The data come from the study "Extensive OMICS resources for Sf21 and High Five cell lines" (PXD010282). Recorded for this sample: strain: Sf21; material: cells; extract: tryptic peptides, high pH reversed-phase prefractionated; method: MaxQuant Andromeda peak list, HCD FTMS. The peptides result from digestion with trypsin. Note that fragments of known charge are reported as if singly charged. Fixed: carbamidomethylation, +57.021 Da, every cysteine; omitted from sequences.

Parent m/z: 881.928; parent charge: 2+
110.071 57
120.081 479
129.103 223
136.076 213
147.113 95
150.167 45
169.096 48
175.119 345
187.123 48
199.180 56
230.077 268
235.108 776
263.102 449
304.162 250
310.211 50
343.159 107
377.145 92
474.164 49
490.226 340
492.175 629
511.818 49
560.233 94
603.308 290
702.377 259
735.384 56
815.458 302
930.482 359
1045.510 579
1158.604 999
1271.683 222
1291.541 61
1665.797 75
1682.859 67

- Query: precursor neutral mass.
  Neutral mass: 1761.841 Da; formula: (m/z − 1.00728) × 2.

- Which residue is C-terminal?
  R, that is, arginine.

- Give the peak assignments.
  y1 175.119 | y2 304.162 | y4 490.226 | y5 603.308 | y6 702.377 | y7 815.458 | y8 930.482 | y9 1045.510 | y10 1158.604 | y11 1271.683 | b2 263.102 | b3 377.145 | b4 492.175 | b4-H2O 474.164 | a2 235.108 | internal ND 230.077 | internal NDI 343.159 | imm. F 120.081

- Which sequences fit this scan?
  DFNDILDDIVLGEER
Confidence: 99%

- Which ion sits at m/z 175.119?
  The peak at m/z 175.119 is assigned to y1, which represents the last residue (R), charge 1+.

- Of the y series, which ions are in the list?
  y1, y2, y4, y5, y6, y7, y8, y9, y10 and y11.